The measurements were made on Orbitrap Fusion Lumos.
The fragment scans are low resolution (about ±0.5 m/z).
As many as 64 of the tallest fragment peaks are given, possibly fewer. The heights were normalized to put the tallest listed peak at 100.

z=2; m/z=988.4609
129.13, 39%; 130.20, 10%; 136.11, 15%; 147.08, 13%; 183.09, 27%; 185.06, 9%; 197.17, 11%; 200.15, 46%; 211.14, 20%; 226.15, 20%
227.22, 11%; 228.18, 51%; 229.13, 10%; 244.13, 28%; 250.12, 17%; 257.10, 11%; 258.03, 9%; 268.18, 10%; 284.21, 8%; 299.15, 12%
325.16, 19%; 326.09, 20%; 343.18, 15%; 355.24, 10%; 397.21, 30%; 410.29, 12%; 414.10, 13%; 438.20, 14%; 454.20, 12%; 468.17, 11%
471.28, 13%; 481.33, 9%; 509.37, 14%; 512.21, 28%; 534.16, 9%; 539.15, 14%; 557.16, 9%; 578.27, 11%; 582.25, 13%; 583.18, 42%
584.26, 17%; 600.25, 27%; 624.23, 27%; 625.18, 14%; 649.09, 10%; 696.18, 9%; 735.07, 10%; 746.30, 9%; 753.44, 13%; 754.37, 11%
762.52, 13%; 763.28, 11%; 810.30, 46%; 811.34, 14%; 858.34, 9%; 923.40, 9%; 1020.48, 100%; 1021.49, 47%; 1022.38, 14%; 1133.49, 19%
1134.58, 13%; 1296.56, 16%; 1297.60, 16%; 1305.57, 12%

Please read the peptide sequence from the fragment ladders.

Given a precursor m/z of 988.4609 and a charge of 2+, the neutral mass equals 1974.907 Da.

y ladder (C-terminus first), start = water + proton (19.018):
y1 147.08: +128.06 = K/Q
y2 250.12: +103.04 = C
y3 397.21: +147.09 = F
y4 512.21: +115.00 = D
y5 583.18: +70.97 = A
y6 696.18: +113.00 = L/I
y 810.30: +114.12 = a gap consistent with N, or G + G
y 923.40: +113.10 = L/I
y 1020.48: +97.08 = P
y 1133.49: +113.01 = L/I
From the final y ion to the whole peptide (MH+): 842.42 = a gap that this step does not resolve

The b series goes from the N-terminus, and its starting value is a proton (1.007):
b2 228.18: +227.17 = a gap that fits A + R, or K/Q + V, or L/I + N (order open)
b3 343.18: +115.00 = D
b4 471.28: +128.10 = K/Q
b5 600.25: +128.97 = E

From b 600.25, y 1133.49 and the neutral mass: 243.18 = a gap that fits D + K/Q, or E + N, or G + W, or R + S (order open)

Partial sequence: <gap 227.17>D(K/Q)E<gap 243.18>LPL<gap 114.12>LADFC(K/Q). L stands for leucine or isoleucine, which have the same mass.

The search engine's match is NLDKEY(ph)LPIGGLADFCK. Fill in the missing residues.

227.17: NL, 227.127 by calculation
243.18: Y(ph), 243.030 by calculation
114.12: GG, 114.043 by calculation
Whole peptide: calculated 1974.916 Da, measured 1974.907.

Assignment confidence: 0.99
Ions assigned: 1020.48 -> y10, 228.18 -> b2, 1021.49 -> y10 isotope, 200.15 -> a2, 810.30 -> y8, 583.18 -> y5, 129.13 -> y1-H2O, 397.21 -> y3, 512.21 -> y4, 600.25 -> b5, 326.09 -> b3-NH3, 211.14 -> b2-NH3, 325.16 -> b3-H2O, 1133.49 -> y11, 250.12 -> y2, 584.26 -> y5 isotope, 343.18 -> b3, 811.34 -> y8 isotope, 753.44 -> y7 or y13^2+, 1134.58 -> y11 isotope, 471.28 -> b4, 582.25 -> b5-H2O, 147.08 -> y1, 454.20 -> b4-NH3, 923.40 -> y9, 696.18 -> y6